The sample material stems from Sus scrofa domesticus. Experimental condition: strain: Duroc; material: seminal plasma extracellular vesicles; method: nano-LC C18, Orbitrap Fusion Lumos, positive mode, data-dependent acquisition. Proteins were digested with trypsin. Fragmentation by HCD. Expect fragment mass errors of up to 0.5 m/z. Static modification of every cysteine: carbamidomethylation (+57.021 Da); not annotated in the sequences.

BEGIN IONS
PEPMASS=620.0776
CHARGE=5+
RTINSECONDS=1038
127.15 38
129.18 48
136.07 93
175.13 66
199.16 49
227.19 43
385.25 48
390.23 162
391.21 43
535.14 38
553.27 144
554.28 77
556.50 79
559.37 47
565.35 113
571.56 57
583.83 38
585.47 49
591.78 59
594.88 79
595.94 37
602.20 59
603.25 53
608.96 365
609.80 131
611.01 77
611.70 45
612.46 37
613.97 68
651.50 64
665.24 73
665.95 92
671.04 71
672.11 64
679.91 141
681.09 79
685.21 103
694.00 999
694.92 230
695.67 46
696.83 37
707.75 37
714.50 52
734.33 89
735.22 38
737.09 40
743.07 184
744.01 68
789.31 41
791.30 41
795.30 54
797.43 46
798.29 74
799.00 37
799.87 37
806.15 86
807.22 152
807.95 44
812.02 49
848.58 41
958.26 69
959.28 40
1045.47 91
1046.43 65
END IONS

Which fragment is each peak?
- y1 +R, 175.13
- y3 +SQ, 390.23
- y4 +Y, 553.27
- y6 +NQ, 795.30
- y8 +SY, 1045.47
- y13(2+), 743.07
- b10(2+), 608.96
- b12(2+) +LG, 694.00
- b22(3+), 806.15
- b14(2+) or y14(2+), 807.22
- imm Y, 136.07
- y3 M+1, 391.21
- y8 M+1, 1046.43

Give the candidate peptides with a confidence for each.
CDNCRRPGAELGPEGSTGHSYNQYSQR
Est. probability: 99%

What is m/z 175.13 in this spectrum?
At m/z 175.13: y1, corresponding to the last residue (R), charge 1+.

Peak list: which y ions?
y1, y3, y4, y6, y8 and y13.